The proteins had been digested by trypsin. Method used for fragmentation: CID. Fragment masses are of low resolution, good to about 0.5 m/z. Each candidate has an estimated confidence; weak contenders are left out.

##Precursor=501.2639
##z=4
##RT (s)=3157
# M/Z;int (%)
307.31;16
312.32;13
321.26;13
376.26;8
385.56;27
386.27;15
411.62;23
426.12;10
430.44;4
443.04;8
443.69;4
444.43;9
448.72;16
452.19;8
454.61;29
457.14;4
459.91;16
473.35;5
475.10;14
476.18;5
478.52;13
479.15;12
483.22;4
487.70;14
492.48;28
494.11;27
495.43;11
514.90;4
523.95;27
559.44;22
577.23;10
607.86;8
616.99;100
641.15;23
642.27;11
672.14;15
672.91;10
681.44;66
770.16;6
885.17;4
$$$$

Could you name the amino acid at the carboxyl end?
Lysine [K].

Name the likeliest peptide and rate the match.
[TMT6plex]-YTFEDAQEHIYK[TMT6plex]
ID confidence: near certain, 99%
Alternatives: nothing close

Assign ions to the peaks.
{"y8²⁺": 616.99, "y9²⁺": 681.44, "y6²⁺": 523.95, "b2": 494.11, "b3": 641.15, "y7²⁺": 559.44, "y5²⁺": 459.91, "b6²⁺": 479.15, "b3 iso1": 642.27, "y1": 376.26, "y6-H2O²⁺": 514.90}

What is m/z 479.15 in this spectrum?
Assignment for m/z 479.15: b6²⁺, i.e. the first 6 residues (YTFEDA), charge 2+.

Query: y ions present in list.
y1, y5, y6, y7, y8 and y9.

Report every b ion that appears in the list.
b2, b3 and b6.